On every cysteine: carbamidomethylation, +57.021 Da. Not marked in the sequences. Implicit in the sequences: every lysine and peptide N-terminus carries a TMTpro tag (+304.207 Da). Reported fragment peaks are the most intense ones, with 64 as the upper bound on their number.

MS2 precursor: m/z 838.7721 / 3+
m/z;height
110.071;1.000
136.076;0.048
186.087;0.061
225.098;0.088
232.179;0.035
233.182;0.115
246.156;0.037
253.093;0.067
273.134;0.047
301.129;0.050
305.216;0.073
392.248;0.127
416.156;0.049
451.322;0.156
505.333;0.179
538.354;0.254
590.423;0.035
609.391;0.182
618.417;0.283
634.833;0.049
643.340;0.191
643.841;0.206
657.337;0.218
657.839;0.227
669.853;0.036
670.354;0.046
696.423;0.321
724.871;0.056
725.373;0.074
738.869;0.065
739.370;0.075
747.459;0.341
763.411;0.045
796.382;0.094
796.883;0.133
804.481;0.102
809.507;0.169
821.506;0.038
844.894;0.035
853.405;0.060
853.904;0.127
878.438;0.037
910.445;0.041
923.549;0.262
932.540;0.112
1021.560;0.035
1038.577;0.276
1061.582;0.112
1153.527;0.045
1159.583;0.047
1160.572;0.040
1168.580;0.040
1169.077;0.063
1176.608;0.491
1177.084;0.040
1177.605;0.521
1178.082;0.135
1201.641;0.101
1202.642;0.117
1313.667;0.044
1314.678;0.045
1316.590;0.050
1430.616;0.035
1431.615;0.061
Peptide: SLLEGQEDHYN[+0.9840]NLSASK (secure, 98%)
Chemical formula: C96[13C]14H174N24[15N]4O38
Precursor error: +2.0 ppm
Intensity explained: 81%
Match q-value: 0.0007
Source protein: Keratin, type I cytoskeletal 19 (KRT19, P08727)
Taxon: Homo sapiens
Precursor neutral mass: 2513.294 Da
Assigned peaks:
  110.071 Imm-H
  1177.605 b8 13C
  1176.608 b8
  747.459 b4
  696.423 y4
  618.417 b3
  1038.577 y7
  923.549 y6
  538.354 y2
  657.839 b9^2 13C
  657.337 b9^2
  609.391 y3
  505.333 b2
  809.507 y5
  451.322 y1
  796.883 b11^2 13C
  392.248 b1
  1202.642 y8 13C
  932.540 b6
  1061.582 b7
  804.481 b5
  1201.641 y8
  796.382 b11^2
  225.098 DH-28 internal
  739.370 b10^2 13C
  305.216 tag ion
  253.093 DH internal
  738.869 b10^2
  186.087 GQ internal
  853.405 b12^2
  301.129 HY internal
  416.156 DHY internal
  136.076 Imm-Y
  1159.583 b8-17
  273.134 HY-28 internal
  670.354 y9^2 13C
  1314.678 b9 13C
  1313.667 b9
  669.853 y9^2
  844.894 b12-17^2
  590.423 a3

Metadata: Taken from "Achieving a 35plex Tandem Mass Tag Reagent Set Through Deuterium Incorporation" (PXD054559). The sample comes from Homo sapiens. Sample details: material: cells. Digest: trypsin. The peptide ions were fragmented by HCD.